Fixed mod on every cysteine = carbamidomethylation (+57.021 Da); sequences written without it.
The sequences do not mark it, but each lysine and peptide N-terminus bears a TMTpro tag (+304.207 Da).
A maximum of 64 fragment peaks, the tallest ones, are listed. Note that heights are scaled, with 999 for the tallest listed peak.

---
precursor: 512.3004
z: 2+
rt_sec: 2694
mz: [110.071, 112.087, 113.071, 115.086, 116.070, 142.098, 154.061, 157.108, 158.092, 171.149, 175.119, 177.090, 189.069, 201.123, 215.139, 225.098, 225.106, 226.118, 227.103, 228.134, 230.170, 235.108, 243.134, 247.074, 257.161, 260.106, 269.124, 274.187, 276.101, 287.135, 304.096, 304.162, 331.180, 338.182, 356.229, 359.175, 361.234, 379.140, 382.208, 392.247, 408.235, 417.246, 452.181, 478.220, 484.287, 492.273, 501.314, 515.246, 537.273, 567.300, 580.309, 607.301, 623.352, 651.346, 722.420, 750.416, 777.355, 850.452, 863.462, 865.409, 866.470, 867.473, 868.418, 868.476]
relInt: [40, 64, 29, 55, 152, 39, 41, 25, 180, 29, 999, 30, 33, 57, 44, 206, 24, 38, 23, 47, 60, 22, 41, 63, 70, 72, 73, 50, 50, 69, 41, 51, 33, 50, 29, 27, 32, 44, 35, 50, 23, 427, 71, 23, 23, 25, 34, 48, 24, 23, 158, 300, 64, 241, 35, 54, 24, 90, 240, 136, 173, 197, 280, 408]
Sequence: SMGAVVR
Certainty: confident
Modifications: only the fixed ones
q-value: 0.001
Organism: Mus musculus
Stretches of unproven order: none
Marked peaks: 112.087 (imm. R-NH3), 157.108 (y1-H2O), 158.092 (y1-NH3), 175.119 (y1), 228.134 (internal GAV), 257.161 (y2-NH3), 260.106 (internal MGA), 274.187 (y2), 356.229 (y3-NH3), 359.175 (internal MGAV), 392.247 (b1), 484.287 (y5-NH3), 501.314 (y5), 580.309 (b3), 623.352 (a4), 651.346 (b4), 722.420 (a5), 750.416 (b5)

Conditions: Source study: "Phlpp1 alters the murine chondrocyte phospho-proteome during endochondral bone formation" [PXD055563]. The analysed material came from Mus musculus. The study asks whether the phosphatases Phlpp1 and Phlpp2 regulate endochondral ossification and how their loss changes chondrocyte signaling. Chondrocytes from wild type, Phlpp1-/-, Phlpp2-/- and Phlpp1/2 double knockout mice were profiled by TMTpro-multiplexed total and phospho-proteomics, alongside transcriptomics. Conditions of this sample: material: chondrocytes; extract: total protein (unenriched); fraction: 04. The protease here was trypsin. The data come from Orbitrap Fusion Lumos.